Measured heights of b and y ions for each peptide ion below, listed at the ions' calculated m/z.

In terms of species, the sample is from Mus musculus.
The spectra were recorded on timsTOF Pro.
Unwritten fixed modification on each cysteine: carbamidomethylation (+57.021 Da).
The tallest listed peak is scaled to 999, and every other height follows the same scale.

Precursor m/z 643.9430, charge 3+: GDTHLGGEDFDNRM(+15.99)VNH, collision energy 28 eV
384.170 : 523 (b8^2+);
393.687 : 847 (y6^2+);
411.162 : 609 (b4);
451.201 : 504 (y7^2+);
516.224 : 989 (y4);
524.246 : 666 (b5);
524.735 : 999 (y8^2+);
581.268 : 580 (b6);
582.249 : 485 (y9^2+);
638.289 : 771 (b7);
675.281 : 514 (y11^2+);
703.791 : 894 (y12^2+);
760.333 : 409 (y13^2+);
767.332 : 352 (b8);
781.320 : 590 (b14^2+);
786.368 : 419 (y6);
830.855 : 638 (b15^2+);
882.359 : 542 (b9);
887.876 : 504 (b16^2+)

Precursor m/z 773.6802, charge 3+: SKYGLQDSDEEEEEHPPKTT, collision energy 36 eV
534.254 : 637 (y9^2+);
543.314 : 823 (y5);
549.303 : 483 (b5);
677.362 : 516 (b6);
680.373 : 527 (y6);
691.291 : 790 (b12^2+);
764.326 : 999 (y13^2+);
809.415 : 702 (y7);
821.839 : 428 (y14^2+);
879.421 : 900 (b8);
885.869 : 812 (y15^2+);
888.863 : 516 (b15^2+);
970.921 : 680 (y17^2+);
1052.453 : 988 (y18^2+)

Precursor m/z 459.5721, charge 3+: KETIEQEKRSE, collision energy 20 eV
388.698 : 848 (y6^2+);
391.194 : 837 (y3);
472.277 : 488 (b4);
519.289 : 859 (y4);
560.286 : 813 (y9^2+);
601.319 : 616 (b5);
624.807 : 999 (y10^2+);
648.331 : 558 (y5);
729.378 : 256 (b6);
776.390 : 523 (y6);
905.432 : 790 (y7)

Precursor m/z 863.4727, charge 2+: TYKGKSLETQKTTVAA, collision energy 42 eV
361.208 : 615 (y4);
393.213 : 350 (b3);
450.235 : 999 (b4);
462.256 : 785 (y5);
578.330 : 563 (b5);
590.351 : 632 (y6);
665.362 : 427 (b6);
778.446 : 658 (b7);
819.457 : 914 (y8);
907.488 : 487 (b8);
948.500 : 248 (y9);
1008.536 : 316 (b9);
1061.584 : 470 (y10)

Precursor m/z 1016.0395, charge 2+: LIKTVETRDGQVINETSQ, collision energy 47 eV
335.156 : 238 (y3);
355.270 : 164 (b3);
456.318 : 143 (b4);
464.199 : 264 (y4);
555.386 : 322 (b5);
578.242 : 999 (y5);
684.429 : 127 (b6);
691.326 : 270 (y6);
785.477 : 322 (b7);
790.394 : 280 (y7);
918.453 : 185 (y8);
941.578 : 312 (b8);
975.474 : 280 (y9);
1090.501 : 222 (y10)

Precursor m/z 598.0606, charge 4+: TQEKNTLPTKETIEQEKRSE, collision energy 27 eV
351.674 : 380 (b6^2+);
359.156 : 227 (b3);
388.698 : 147 (y6^2+);
391.194 : 138 (y3);
408.217 : 382 (b7^2+);
453.220 : 91 (y7^2+);
487.251 : 122 (b4);
509.762 : 114 (y8^2+);
519.289 : 128 (y4);
560.286 : 167 (y9^2+);
571.314 : 134 (b10^2+);
601.294 : 91 (b5);
624.807 : 182 (y10^2+);
635.836 : 184 (b11^2+);
648.331 : 171 (y5);
686.359 : 99 (b12^2+);
688.854 : 190 (y11^2+);
702.342 : 396 (b6);
739.378 : 359 (y12^2+);
742.901 : 159 (b13^2+);
776.390 : 101 (y6);
787.905 : 999 (y13^2+);
807.423 : 107 (b14^2+);
815.426 : 206 (b7);
844.447 : 210 (y14^2+);
871.452 : 134 (b15^2+);
894.971 : 157 (y15^2+);
905.432 : 171 (y7);
912.479 : 78 (b8);
935.973 : 81 (b16^2+);
951.992 : 85 (y16^2+);
1013.526 : 50 (b9);
1018.516 : 105 (y8)

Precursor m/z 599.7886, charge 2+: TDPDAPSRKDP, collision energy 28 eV
429.162 : 623 (b4);
500.199 : 976 (b5);
602.326 : 435 (y5);
684.284 : 917 (b7);
699.378 : 999 (y6);
770.416 : 705 (y7);
885.442 : 540 (y8);
968.480 : 635 (b9);
982.495 : 353 (y9);
1083.506 : 811 (b10)

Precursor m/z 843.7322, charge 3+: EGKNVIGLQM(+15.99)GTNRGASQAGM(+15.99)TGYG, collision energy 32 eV
296.124 : 412 (y3);
397.172 : 841 (y4);
406.237 : 596 (b8^2+);
528.278 : 447 (b5);
543.784 : 307 (b10^2+);
544.207 : 999 (y5);
601.229 : 430 (y6);
641.362 : 736 (b6);
672.266 : 202 (y7);
698.383 : 79 (b7);
795.835 : 719 (y16^2+);
800.324 : 315 (y8);
811.467 : 289 (b8);
821.920 : 622 (b16^2+);
865.436 : 517 (b17^2+);
929.465 : 526 (b18^2+);
944.917 : 289 (y19^2+);
964.984 : 683 (b19^2+);
1001.459 : 368 (y20^2+);
1067.012 : 500 (b21^2+);
1086.561 : 202 (b10)

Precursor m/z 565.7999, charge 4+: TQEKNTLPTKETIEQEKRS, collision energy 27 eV
351.674 : 439 (b6^2+);
390.246 : 337 (y3);
408.217 : 656 (b7^2+);
487.251 : 146 (b4);
519.289 : 554 (y4);
560.286 : 834 (y9^2+);
601.294 : 267 (b5);
624.333 : 325 (y10^2+);
647.347 : 350 (y5);
674.857 : 999 (y11^2+);
702.342 : 687 (b6);
723.383 : 980 (y12^2+);
776.390 : 395 (y6);
779.925 : 439 (y13^2+);
815.426 : 325 (b7);
887.471 : 178 (y15^2+);
889.474 : 146 (y7);
990.521 : 299 (y8)

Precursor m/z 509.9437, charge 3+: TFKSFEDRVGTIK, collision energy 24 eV
377.218 : 272 (b3);
394.735 : 240 (y7^2+);
418.266 : 118 (y4);
532.790 : 479 (y9^2+);
576.306 : 463 (y10^2+);
584.293 : 227 (b10^2+);
634.817 : 569 (b11^2+);
640.354 : 999 (y11^2+);
673.436 : 187 (y6);
691.359 : 37 (b12^2+);
713.888 : 244 (y12^2+);
740.361 : 102 (b6);
788.462 : 329 (y7);
855.388 : 219 (b7);
917.505 : 199 (y8)

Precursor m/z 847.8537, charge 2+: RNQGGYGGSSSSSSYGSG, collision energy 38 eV
383.156 : 951 (y4);
399.210 : 714 (b3);
456.231 : 345 (b4);
470.188 : 928 (y5);
513.253 : 951 (b5);
557.220 : 749 (y6);
644.252 : 999 (y7);
676.316 : 262 (b6);
731.284 : 357 (y8);
733.338 : 559 (b7);
790.359 : 428 (b8);
818.316 : 285 (y9);
877.391 : 666 (b9);
905.348 : 333 (y10);
962.370 : 630 (y11);
964.423 : 642 (b10);
1019.391 : 523 (y12);
1051.455 : 606 (b11)

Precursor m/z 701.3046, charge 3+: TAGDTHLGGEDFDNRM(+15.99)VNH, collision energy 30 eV
393.687 : 887 (y6^2+);
524.735 : 637 (y8^2+);
583.247 : 400 (b6);
696.331 : 537 (b7);
703.791 : 999 (y12^2+);
760.333 : 662 (y13^2+);
867.363 : 587 (b16^2+);
939.417 : 437 (b10);
965.411 : 612 (y17^2+);
973.919 : 899 (b18^2+)